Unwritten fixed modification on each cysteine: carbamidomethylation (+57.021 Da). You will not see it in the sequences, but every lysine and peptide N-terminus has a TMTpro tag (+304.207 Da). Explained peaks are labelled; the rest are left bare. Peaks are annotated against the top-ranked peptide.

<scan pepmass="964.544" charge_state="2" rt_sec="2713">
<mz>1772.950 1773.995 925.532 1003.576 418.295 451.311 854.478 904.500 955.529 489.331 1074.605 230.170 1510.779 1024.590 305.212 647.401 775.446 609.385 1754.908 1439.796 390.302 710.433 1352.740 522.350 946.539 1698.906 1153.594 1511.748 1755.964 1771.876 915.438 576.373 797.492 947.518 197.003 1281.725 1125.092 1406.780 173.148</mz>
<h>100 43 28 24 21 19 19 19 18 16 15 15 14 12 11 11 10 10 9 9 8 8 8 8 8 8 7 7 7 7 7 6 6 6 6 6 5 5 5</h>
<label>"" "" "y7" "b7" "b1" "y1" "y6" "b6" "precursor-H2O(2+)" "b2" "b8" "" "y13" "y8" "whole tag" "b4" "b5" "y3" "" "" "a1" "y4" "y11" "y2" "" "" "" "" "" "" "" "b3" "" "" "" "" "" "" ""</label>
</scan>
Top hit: LASAQEVAGSTSAK (near certain)
Mods: only the fixed ones
Molecular formula: C70[13C]14H144N18[15N]4O28
Theoretical neutral mass: 1927.0872 Da
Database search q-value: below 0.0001
From protein: UPF0688 protein C1orf174 (C1orf174, Q8IYL3)
Location: 26-39
Species: Homo sapiens

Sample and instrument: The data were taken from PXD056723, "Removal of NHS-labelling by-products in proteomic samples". The study's record names Homo sapiens and Bos taurus. Recorded for this sample: strain: Expi293; material: cell line tryptic peptides; treatment: Tris quench. The protease here was trypsin. The mass spectrometer used was Orbitrap Ascend, with HCD as the fragmentation method.